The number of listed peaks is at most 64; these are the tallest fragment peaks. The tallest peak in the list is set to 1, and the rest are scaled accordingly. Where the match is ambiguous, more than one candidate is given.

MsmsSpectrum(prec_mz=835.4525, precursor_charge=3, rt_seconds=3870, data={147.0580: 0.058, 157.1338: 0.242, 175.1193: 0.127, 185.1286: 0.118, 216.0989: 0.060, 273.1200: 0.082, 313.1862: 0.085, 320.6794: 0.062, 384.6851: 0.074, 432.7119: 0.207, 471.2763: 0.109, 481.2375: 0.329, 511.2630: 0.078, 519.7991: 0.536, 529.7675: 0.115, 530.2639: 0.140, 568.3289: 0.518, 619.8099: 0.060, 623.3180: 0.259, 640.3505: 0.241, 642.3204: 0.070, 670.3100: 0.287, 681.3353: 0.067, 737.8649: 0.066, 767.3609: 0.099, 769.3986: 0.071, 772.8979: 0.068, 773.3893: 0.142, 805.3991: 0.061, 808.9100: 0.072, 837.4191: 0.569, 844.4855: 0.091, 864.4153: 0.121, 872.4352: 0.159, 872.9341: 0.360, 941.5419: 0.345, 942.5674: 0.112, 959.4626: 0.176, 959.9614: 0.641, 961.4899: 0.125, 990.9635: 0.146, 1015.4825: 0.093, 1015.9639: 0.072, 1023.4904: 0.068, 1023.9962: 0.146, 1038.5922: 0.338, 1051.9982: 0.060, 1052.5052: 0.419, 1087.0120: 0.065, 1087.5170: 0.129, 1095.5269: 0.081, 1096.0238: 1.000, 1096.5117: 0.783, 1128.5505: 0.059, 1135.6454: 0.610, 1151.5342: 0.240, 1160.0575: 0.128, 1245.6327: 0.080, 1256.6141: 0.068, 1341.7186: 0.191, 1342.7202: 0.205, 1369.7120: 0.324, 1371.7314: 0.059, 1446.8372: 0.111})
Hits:
#1 NRPC(+71.04)QPPPPPTLPPPSLATPLSR	favoured
Neutral mass: 2503.336 Da
Assignments: 175.1193 is y_1, 432.7119 is b_7(2+), 471.2763 is y_9(2+), 481.2375 is b_8(2+), 519.7991 is y_10(2+), 529.7675 is b_9(2+), 568.3289 is y_11(2+), 619.8099 is b_11-18(2+), 670.3100 is b_5, 767.3609 is b_6, 844.4855 is y_8, 864.4153 is b_7, 941.5419 is y_9, 1038.5922 is y_10, 1135.6454 is y_11, 1256.6141 is b_11, 1341.7186 is a_12, 1342.7202 is a_12 isotope, 1369.7120 is b_12, 1446.8372 is y_14

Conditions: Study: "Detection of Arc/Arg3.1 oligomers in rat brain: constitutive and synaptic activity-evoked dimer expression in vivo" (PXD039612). Sample: Rattus norvegicus. The study asks whether Arc/Arg3.1 forms oligomers in mammalian brain, using in situ crosslinking, Arc immunoprecipitation and SDS-PAGE. Gel bands matching Arc monomer, dimer or oligomer sizes were excised and analysed by LC-MS/MS to confirm Arc in them. Dentate gyrus tissue after LTP induction in rats was compared with contralateral control tissue by immunoblotting. Digestion of the proteins employed trypsin. Spectra from Orbitrap Exploris 480, fragmentation method HCD.